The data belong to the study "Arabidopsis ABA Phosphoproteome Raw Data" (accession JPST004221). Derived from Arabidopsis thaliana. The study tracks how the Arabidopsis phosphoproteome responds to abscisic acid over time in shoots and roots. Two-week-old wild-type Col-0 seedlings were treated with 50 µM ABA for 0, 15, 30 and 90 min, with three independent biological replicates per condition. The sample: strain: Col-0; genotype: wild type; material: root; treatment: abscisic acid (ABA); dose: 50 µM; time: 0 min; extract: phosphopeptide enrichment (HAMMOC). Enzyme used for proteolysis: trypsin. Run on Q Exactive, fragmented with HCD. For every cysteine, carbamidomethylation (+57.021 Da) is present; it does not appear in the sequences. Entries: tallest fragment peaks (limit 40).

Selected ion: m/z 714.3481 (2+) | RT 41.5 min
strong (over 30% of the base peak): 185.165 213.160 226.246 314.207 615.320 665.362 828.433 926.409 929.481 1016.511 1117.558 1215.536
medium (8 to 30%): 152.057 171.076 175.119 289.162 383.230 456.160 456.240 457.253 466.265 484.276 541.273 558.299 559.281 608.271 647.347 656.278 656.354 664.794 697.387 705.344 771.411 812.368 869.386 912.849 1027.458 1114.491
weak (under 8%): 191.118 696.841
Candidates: {"LVTSTGGVGTVS[Phospho]NR": "high"}
Calculated monoisotopic mass: 1426.6817 Da; Precursor mass error: -0.1 ppm; Bonds covered: 10 of 13; Neutral mass: 1426.682 Da
Annotation:
- y1, 175.119
- a2, 185.165
- b2, 213.160
- y2, 289.162
- b3, 314.207
- b4-H2O, 383.230
- y3, 456.160
- y4-H3PO4, 457.253
- b5-H2O, 484.276
- y5-H3PO4, 558.299
- y12-H3PO4++, 559.281
- y12++, 608.271
- y6-H3PO4, 615.320
- y5, 656.278
- precursor-H3PO4++, 665.362
- b8-H2O, 697.387
- precursor-H2O++, 705.344
- y8-H3PO4, 771.411
- y7, 812.368
- y9-H3PO4, 828.433
- y8, 869.386
- y9, 926.409
- y10-H3PO4, 929.481
- y11-H3PO4, 1016.511
- y10, 1027.458
- y11, 1114.491
- y12-H3PO4, 1117.558
- y12, 1215.536